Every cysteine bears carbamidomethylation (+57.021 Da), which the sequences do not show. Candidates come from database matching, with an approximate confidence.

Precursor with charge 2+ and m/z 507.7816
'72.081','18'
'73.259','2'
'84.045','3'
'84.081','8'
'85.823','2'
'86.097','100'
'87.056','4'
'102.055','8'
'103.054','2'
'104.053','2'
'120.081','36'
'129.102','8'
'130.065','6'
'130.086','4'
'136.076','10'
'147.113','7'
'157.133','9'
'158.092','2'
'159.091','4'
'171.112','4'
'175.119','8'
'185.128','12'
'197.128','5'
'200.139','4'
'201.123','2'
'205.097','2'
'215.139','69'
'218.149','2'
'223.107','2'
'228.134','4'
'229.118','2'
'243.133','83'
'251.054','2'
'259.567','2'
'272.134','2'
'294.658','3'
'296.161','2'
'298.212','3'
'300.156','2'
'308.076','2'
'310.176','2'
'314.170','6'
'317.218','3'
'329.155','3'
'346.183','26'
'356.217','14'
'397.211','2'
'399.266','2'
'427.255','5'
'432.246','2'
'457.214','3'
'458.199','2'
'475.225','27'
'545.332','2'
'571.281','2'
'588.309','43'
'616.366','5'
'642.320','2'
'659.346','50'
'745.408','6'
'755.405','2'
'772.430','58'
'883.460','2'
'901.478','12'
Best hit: LELALEGNR
Estimated confidence: high
Mass error: -1.9 ppm; Intensity explained: 77%; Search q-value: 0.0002; Source protein: SusD/RagB family protein (PBR_0284, D8DV05); Organism: Segatella baroniae; Precursor neutral mass: 1013.549 Da; Order not fixed by the main ion series: G7-N8
Fragment annotation:
y1 175.119
y3 346.183
y4 475.225
y5 588.309
y5^2+ 294.658
y6 659.346
y7 772.430
y8 901.478
b2 243.133
b3 356.217
b4 427.255
y1-17 158.092
y2-17 272.134
y3-17 329.155
y4-18 457.214
y4-17 458.199
y5-17 571.281
y6-17 642.320
y7-17 755.405
y8-18 883.460
a2 215.139
int LA-28 157.133
int LA 185.128
int ELA-18 296.161
int LAL 298.212
int LEG 300.156
int ELA 314.170
imm. E-18 84.045
imm. L/I 86.097
imm. N 87.056
imm. E 102.055

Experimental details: Sample organism: Segatella baroniae B14. The sample: strain: B14; material: cells; medium: M2-B. The proteins underwent trypsin digestion. The mass spectrometer used was Q Exactive HF, with HCD as the fragmentation method.